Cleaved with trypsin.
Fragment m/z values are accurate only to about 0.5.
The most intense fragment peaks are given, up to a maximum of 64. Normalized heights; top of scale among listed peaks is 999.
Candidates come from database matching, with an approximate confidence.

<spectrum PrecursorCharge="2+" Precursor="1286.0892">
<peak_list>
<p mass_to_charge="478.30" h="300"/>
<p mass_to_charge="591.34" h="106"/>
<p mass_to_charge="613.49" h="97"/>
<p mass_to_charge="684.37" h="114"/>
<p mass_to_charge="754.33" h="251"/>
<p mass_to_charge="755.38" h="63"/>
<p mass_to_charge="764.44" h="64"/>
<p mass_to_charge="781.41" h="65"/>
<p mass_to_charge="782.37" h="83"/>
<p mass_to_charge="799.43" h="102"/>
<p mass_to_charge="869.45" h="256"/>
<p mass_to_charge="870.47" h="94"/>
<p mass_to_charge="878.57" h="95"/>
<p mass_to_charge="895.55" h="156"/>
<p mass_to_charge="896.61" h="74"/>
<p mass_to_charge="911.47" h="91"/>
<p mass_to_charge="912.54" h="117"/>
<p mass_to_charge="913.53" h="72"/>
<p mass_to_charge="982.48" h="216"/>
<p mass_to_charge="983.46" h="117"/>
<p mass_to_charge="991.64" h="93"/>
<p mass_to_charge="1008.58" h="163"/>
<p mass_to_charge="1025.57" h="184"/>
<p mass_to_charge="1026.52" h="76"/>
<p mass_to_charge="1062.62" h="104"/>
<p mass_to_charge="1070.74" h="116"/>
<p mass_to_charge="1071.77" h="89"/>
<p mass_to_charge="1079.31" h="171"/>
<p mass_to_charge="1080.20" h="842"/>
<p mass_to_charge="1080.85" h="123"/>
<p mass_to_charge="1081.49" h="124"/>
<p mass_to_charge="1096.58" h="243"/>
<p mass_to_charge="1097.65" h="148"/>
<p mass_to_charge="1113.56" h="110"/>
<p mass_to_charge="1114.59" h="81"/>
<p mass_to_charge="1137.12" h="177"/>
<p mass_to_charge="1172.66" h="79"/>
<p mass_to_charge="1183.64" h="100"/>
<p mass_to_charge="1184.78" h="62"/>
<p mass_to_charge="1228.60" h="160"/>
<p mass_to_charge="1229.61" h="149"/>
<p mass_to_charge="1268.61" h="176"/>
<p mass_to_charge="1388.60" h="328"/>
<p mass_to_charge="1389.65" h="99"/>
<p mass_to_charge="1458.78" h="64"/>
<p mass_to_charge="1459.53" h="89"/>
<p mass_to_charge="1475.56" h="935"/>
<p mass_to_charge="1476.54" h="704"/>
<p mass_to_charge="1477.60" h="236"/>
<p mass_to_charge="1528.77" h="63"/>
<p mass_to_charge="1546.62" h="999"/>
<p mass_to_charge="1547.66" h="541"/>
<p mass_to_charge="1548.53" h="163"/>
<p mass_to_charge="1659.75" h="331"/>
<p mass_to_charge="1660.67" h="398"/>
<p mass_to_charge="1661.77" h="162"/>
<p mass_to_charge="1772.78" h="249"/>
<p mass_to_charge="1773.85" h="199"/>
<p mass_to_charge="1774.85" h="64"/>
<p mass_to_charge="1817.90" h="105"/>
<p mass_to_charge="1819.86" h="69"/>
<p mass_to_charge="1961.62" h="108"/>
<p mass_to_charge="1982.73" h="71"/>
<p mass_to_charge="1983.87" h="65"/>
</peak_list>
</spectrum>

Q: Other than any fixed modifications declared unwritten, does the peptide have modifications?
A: Reportable modification: yes; carbamidomethylation on C13 and carbamidomethylation on C21.

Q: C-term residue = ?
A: K (lysine).

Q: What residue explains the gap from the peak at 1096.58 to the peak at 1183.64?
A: The gap comes to 87.06. The residue that fits is serine (S), residue mass 87.03.

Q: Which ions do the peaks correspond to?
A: y(4) at 478.30, y(5) at 591.34, y(6) at 754.33, y(7) at 869.45, y(8) at 982.48, y(9) at 1113.56, y(10) at 1228.60, y(11) at 1388.60, y(12) at 1475.56, y(13) at 1546.62, y(14) at 1659.75, y(15) at 1772.78, y(19)++ at 1080.20, y(20)++ at 1137.12, y(21)++ at 1172.66, b(8) at 799.43, b(9) at 912.54, b(10) at 1025.57, b(11) at 1096.58, b(12) at 1183.64, b(14) at 1458.78, b(17) at 1817.90, y(13)-H2O at 1528.77, b(8)-H2O at 781.41, b(8)-NH3 at 782.37, b(9)-NH3 at 895.55, b(10)-NH3 at 1008.58, y(6) 13C at 755.38, y(7) 13C at 870.47, b(9)-NH3 13C at 896.61, b(9) 13C at 913.53, y(8) 13C at 983.46, b(10) 13C at 1026.52, b(11) 13C at 1097.65, y(9) 13C at 1114.59, b(12) 13C at 1184.78, y(10) 13C at 1229.61, y(11) 13C at 1389.65, y(12) 13C at 1476.54, y(13) 13C at 1547.66, y(14) 13C at 1660.67, y(15) 13C at 1773.85

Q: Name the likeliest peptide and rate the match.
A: NIANPTGMLLASC[Carbamidomethyl]DMLDYIGC[Carbamidomethyl]NK (0.99)

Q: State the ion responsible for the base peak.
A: Peak at m/z 1546.62, assigned y(13): the last 13 residues (ASCDMLDYIGCNK), charge 1+.

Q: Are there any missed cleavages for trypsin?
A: No missed cleavages.